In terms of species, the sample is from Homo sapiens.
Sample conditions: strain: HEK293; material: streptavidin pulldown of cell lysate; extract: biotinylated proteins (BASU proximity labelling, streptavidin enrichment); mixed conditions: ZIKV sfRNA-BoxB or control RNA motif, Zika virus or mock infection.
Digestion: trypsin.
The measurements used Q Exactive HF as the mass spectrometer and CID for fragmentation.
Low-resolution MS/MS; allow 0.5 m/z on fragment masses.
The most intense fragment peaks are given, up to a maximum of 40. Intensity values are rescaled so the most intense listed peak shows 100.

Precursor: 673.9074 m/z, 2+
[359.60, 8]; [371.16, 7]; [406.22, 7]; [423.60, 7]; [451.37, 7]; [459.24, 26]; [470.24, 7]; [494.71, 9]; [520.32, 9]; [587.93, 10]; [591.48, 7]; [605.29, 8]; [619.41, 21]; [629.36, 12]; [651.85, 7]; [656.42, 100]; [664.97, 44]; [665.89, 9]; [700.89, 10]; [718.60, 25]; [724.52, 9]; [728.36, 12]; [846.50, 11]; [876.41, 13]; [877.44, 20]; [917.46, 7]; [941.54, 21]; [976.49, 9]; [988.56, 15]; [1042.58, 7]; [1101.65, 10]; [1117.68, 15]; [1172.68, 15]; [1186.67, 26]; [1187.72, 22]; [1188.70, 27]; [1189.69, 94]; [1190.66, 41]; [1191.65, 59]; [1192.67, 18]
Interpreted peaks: 629.36 is y6, 728.36 is y7 +V, 941.54 is y9 +NV, 406.22 is b1 +[+304.2071]-T, 520.32 is b2 +N, 619.41 is b3 +V, 846.50 is b5 +VQ, 917.46 is b6 +A, 988.56 is b7 +A, 1101.65 is b8 +I, 1172.68 is b9 +A, 591.48 is a3, 664.97 is p-H2O++
Assignment: [+304.2071]-TNVVQAAIAR [99%]
Molecular formula: C52[13C]7H104N16[15N]2O17
Theoretical neutral mass: 1345.8002 Da
Precursor mass error: +0.0 ppm
Bonds covered: 9 of 9
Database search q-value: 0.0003
Species: Homo sapiens
Order not fixed by the main ion series: none